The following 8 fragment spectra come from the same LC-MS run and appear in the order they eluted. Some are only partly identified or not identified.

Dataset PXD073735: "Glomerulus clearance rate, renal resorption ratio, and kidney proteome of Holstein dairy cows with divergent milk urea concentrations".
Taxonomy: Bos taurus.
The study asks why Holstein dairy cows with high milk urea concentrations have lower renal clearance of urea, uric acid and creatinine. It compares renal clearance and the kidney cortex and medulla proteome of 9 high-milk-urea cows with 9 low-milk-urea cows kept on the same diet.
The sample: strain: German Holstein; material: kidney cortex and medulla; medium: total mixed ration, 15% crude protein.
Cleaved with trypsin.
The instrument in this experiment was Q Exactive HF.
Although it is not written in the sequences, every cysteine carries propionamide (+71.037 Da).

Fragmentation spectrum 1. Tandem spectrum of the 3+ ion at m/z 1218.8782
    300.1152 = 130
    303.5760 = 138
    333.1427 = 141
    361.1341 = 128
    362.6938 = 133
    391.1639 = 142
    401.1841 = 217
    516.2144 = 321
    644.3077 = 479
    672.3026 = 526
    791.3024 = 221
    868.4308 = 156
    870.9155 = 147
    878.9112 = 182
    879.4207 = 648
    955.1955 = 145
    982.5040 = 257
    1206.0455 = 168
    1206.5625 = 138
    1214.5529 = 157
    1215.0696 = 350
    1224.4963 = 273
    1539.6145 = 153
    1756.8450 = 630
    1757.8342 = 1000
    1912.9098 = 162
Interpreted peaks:
- y10, 982.5040
- y17, 1756.8450
- y17^2+, 878.9112
- y19, 1912.9098
- y24^2+, 1214.5529
- b2, 361.1341
- b10, 1224.4963
- y24-NH3^2+, 1206.0455
- a2, 333.1427
- internal PGVM(+15.99), 401.1841
- internal PGVM(+15.99)D, 516.2144
- y17^2+ isotope, 879.4207
- y17 isotope, 1757.8342
Peptide candidates: {"CWSSDTYNPVPGVM(+15.99)DGVPSANNYQGGFGTTLMAK selected as M+3": "20%", "CWSSDTYNPVPGVM(+15.99)DGVPSANN(+0.98)YQGGFGTTLMAK selected as M+2": "10%", "CWSSDTYNPVP(+15.99)GVMDGVPSANNYQGGFGTTLMAK selected as M+3": "10%", "CWSSDTYNPVPGVM(+15.99)DGVPSAN(+0.98)NYQGGFGTTLMAK selected as M+2": "10%", "something else": "50%"}
Measured neutral mass: 3653.613 Da (M+3 peak)

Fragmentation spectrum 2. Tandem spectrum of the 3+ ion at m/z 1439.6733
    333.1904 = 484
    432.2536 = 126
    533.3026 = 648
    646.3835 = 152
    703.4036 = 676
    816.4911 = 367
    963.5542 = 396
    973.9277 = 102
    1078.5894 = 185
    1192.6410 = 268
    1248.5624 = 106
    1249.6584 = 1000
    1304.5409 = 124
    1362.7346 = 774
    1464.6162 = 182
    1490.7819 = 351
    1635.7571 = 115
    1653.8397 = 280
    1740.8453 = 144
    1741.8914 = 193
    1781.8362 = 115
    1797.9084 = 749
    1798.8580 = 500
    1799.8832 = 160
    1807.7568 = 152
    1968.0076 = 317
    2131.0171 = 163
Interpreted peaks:
- y3, 333.1904
- y4, 432.2536
- y5, 533.3026
- y6, 646.3835
- y7, 703.4036
- y8, 816.4911
- y9, 963.5542
- y10, 1078.5894
- y11, 1192.6410
- y12, 1249.6584
- y13, 1362.7346
- y14, 1490.7819
- y15, 1653.8397
- y17, 1797.9084
- y19, 1968.0076
- b13, 1464.6162
- b16, 1807.7568
Peptide candidates: {"TM(+15.99)VGYGPEDDHFVTELTYNYGIGSYQLGNDFLGITVASR selected as M+1": "65%", "TM(+15.99)VGYGPEDDHFVTELTYN(+0.98)YGIGSYQLGNDFLGITVASR": "15%", "something else": "20%"}
A deamidated peptide is hard to tell from a heavier isotope of the unmodified one.
Measured neutral mass: 4315.998 Da (M+1 peak)

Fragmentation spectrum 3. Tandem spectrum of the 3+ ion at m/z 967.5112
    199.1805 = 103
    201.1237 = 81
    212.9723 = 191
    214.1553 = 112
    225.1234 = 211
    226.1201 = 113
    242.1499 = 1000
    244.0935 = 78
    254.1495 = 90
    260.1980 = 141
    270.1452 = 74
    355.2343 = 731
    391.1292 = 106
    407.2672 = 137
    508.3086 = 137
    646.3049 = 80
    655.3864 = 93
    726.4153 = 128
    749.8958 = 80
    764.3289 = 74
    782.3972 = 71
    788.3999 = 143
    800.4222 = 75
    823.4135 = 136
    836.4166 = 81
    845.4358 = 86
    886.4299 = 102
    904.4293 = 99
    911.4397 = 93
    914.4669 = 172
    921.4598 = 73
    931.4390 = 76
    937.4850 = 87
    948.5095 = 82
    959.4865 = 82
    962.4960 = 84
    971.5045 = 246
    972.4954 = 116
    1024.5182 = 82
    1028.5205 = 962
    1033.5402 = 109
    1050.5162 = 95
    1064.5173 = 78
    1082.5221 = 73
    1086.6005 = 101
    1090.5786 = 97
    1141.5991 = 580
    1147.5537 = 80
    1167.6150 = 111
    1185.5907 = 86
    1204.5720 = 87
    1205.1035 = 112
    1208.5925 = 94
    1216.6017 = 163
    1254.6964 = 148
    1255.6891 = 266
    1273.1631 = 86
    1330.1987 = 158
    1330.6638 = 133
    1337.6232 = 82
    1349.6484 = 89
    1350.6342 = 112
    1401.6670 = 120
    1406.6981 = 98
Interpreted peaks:
- y2, 260.1980
- y3, 407.2672
- y4, 508.3086
- y5, 655.3864
- y6, 726.4153
- y8, 914.4669
- y9, 971.5045
- y10, 1028.5205
- y11, 1141.5991
- y12, 1254.6964
- y22^2+, 1216.6017
- y23^2+, 1273.1631
- b2, 242.1499
- b3, 355.2343
- b7, 800.4222
- b11, 1255.6891
- b13^2+, 749.8958
- b14^2+, 823.4135
- b2-NH3, 225.1234
- a2, 214.1553
- internal IS, 201.1237
- internal NE, 244.0935
- internal NEM(+15.99), 391.1292
Peptide candidates: {"IQLISNMLDKVNEM(+15.99)IIGGGMAFTFLK selected as M+1": "98%"}
Modified residues: oxidation on M14
Monoisotopic mass: 2898.5057 Da
From protein: Phosphoglycerate kinase 1 (PGK1, Q3T0P6)
Protein positions: 221-246
Protein's organism: Bos taurus
Measured neutral mass: 2899.512 Da (M+1 peak)
Order not shown by the fragments: I1-Q2, S5-M7, L8-V11, N12-E13, G19-M20, L25-K26

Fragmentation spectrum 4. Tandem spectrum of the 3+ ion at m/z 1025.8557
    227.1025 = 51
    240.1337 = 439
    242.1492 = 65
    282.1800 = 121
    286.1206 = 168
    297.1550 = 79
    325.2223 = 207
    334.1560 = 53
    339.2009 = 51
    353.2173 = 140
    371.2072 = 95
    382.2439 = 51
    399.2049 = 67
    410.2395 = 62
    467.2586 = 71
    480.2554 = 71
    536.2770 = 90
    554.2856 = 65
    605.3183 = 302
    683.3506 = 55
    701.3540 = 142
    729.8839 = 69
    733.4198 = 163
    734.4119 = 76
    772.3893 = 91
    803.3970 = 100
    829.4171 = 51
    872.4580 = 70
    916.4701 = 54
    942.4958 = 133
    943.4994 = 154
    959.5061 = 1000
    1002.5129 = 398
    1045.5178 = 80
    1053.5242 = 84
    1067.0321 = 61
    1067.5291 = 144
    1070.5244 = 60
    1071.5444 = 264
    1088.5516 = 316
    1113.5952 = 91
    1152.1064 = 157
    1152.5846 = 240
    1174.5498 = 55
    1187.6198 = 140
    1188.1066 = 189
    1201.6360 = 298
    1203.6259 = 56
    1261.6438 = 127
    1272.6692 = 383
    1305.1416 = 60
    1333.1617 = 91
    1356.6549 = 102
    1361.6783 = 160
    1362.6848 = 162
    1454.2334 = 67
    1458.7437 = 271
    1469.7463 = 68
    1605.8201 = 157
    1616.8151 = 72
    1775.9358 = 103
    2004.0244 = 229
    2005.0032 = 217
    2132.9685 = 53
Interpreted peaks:
- y4, 605.3183
- y5, 733.4198
- y7, 959.5061
- y7^2+, 480.2554
- y8, 1088.5516
- y9, 1201.6360
- y10, 1272.6692
- y11, 1458.7437
- y11^2+, 729.8839
- y12, 1605.8201
- y14, 1775.9358
- y16, 2004.0244
- y16^2+, 1002.5129
- y17^2+, 1067.0321
- y20^2+, 1187.6198
- y23^2+, 1333.1617
- y24^2+, 1361.6783
- b3, 240.1337
- b4, 353.2173
- b5, 410.2395
- b6, 467.2586
- b7, 554.2856
- b8, 701.3540
- b9, 772.3893
- b10, 829.4171
- b11, 942.4958
- b12, 1071.5444
- b15, 1356.6549
- b16, 1469.7463
- b17, 1616.8151
- y8-H2O, 1070.5244
- b7-H2O, 536.2770
- b8-H2O, 683.3506
- b12-H2O, 1053.5242
- a4, 325.2223
- a5, 382.2439
- internal EP, 227.1025
- internal ALG, 242.1492
- internal PAL, 282.1800
- internal PMG, 286.1206
- internal FW, 334.1560
- internal PALG, 339.2009
- internal WAL, 371.2072
- internal PMGL, 399.2049
- b11 isotope, 943.4994
- y17^2+ isotope, 1067.5291
Peptide candidates: {"APALGGSFAGLEPMGLFWALEPEKPFWR selected as M+1": "85%", "PAALGGSFAGLEPMGLFWALEPEKPFWR selected as M+1": "10%"}
The peaks leave doubt about the order of one residue pair.
Modified residues: none
Monoisotopic mass: 3073.5524 Da
Measured neutral mass: 3074.545 Da (M+1 peak)
Order not shown by the fragments: A1-A3, P13-M14, P22-E23, P25-R28

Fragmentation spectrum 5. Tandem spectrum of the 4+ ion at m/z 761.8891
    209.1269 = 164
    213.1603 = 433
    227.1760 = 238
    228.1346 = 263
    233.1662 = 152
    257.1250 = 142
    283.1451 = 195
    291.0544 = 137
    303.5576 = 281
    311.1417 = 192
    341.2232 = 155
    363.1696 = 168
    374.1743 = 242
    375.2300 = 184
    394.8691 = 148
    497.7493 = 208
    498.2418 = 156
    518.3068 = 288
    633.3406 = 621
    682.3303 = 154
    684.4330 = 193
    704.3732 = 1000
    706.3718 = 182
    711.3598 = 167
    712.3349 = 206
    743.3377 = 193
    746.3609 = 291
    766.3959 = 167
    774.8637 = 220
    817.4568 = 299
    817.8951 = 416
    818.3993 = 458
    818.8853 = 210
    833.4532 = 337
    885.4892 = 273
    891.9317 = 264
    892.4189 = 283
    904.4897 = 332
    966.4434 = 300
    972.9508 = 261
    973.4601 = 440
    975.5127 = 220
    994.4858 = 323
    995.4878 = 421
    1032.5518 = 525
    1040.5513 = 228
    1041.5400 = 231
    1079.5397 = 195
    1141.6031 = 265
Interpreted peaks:
- y4, 518.3068
- y5, 633.3406
- y6, 704.3732
- y7, 817.4568
- y8, 904.4897
- y9, 975.5127
- y10, 1032.5518
- b2, 213.1603
Peptide candidates: {"VLLFGDSITQFSFQQGGWGASLADMLVR selected as M+1": "85%", "something else": "15%"}
Modified residues: none
Monoisotopic mass: 3042.5273 Da
From protein: Isoamyl acetate-hydrolyzing esterase 1 homolog (IAH1, Q3SZ16)
Protein positions: 18-45
Protein's organism: Bos taurus
Measured neutral mass: 3043.527 Da (M+1 peak)
Order not shown by the fragments: V1-L2, L3-W18, M25-R28

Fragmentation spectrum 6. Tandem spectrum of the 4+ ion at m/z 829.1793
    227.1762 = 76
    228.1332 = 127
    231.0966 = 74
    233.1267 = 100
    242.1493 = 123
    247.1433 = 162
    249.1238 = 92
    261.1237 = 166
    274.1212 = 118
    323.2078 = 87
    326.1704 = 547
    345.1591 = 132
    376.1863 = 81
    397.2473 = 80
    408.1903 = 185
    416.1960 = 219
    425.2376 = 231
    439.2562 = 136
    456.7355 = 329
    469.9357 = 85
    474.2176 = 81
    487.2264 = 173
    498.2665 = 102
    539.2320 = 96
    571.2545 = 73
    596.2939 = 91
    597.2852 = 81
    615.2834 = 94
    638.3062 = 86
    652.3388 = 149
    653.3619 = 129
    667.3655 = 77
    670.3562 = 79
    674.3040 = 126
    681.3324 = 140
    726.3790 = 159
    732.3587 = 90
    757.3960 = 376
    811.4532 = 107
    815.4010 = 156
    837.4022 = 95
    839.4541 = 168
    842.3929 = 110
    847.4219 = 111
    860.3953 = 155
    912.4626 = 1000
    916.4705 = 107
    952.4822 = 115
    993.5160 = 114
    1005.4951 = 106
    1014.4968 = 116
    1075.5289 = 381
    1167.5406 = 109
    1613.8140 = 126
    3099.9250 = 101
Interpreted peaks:
- y5, 652.3388
- y6, 815.4010
- y7, 912.4626
- y7^2+, 456.7355
- y8, 1075.5289
- b3, 274.1212
- b4, 345.1591
- b5, 416.1960
- b6, 487.2264
- b7, 615.2834
- b10, 860.3953
- b7-H2O, 597.2852
- b10-H2O, 842.3929
- internal PLD, 326.1704
- internal FVE, 376.1863
- internal PYF, 408.1903
- internal PLDV, 425.2376
- internal VELP, 439.2562
- internal PGPVF, 498.2665
- internal PYFM, 539.2320
- internal YPYF, 571.2545
Peptide candidates: {"AAMAAAQSGTPGPVFVELPLDVLYPYFMVQK selected as M+3": "90%"}
Modified residues: none
Monoisotopic mass: 3309.6818 Da
From protein: 2-hydroxyacyl-CoA lyase 2 (ILVBL, A6QQT9)
Protein positions: 191-221
Protein's organism: Bos taurus
Measured neutral mass: 3312.688 Da (M+3 peak)
Order not shown by the fragments: A1-M3, S8-T10, P11-L23, F27-K31

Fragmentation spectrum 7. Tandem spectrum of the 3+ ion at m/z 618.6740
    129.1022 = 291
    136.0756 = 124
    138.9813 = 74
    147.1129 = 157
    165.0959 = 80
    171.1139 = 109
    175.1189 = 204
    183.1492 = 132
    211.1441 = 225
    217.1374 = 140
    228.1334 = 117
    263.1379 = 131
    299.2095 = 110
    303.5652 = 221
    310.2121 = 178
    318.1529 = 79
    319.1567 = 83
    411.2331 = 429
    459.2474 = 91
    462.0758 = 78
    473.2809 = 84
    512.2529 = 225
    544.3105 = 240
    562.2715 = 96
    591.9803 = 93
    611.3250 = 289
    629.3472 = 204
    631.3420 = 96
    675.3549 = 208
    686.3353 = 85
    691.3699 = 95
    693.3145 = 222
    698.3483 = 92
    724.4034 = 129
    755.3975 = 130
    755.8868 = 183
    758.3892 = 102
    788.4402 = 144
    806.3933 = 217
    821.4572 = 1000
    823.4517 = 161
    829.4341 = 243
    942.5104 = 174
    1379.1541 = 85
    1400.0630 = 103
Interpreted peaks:
- y1, 147.1129
- y4, 512.2529
- y5, 611.3250
- y6, 724.4034
- y7, 821.4572
- y7^2+, 411.2331
- b6, 693.3145
- b7, 806.3933
- y1-H2O, 129.1022
- a2, 217.1374
- internal PLV, 310.2121
- internal PLVYA, 544.3105
- internal PLVYAM, 675.3549
- immonium Y, 136.0756
Peptide candidates: {"MLLM(+15.99)MGLLLPLVYAMK selected as M+1": "40%", "MLLMM(+15.99)GLLLPLVYAMK selected as M+1": "30%", "M(+15.99)LLMMGLLLPLVYAMK selected as M+1": "20%"}
Too few site-determining ions to place the modification firmly.
From protein: Cytochrome c1, heme protein, mitochondrial (CYC1, P00125)
Protein positions: 292-307
Protein's organism: Bos taurus
Measured neutral mass: 1853.000 Da (M+1 peak)

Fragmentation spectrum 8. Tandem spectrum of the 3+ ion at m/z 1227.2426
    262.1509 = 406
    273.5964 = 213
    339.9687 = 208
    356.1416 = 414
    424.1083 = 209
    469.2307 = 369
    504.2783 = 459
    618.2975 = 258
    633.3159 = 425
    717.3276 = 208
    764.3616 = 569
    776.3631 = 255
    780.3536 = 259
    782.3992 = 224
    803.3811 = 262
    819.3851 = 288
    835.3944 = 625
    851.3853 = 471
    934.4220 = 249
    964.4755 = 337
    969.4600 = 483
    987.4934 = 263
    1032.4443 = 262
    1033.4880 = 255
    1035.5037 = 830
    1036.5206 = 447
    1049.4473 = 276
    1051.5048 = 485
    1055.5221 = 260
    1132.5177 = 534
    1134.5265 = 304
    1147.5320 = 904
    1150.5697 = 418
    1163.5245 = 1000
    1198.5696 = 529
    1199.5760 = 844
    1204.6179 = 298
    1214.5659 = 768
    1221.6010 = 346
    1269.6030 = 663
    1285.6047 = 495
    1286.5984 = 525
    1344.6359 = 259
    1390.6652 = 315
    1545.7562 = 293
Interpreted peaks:
- y2, 262.1509
- y4, 504.2783
- y5, 633.3159
- y6, 780.3536
- y7, 851.3853
- y8, 964.4755
- y9, 1051.5048
- y10, 1214.5659
- y11, 1285.6047
- b8, 803.3811
- b9, 934.4220
- b10, 1049.4473
- y9-H2O, 1033.4880
- y10-CH4SO, 1150.5697
- y11-CH4SO, 1221.6010
- internal PEE, 356.1416
- internal PEEL, 469.2307
- y11 isotope, 1286.5984
Peptide candidates: {"MGELGLMAMN(+0.98)VPEELSGAGLDYLAYSIAM(+15.99)EEISR selected as M+2": "55%", "MGELGLMAMNVPEELSGAGLDYLAYSIAM(+15.99)EEISR selected as M+3": "30%", "something else": "15%"}
A deamidated peptide is hard to tell from a heavier isotope of the unmodified one.
From protein: Short-chain specific acyl-CoA dehydrogenase, mitochondrial (ACADS, Q3ZBF6)
Protein positions: 74-107
Protein's organism: Bos taurus
Measured neutral mass: 3678.706 Da (M+2 peak)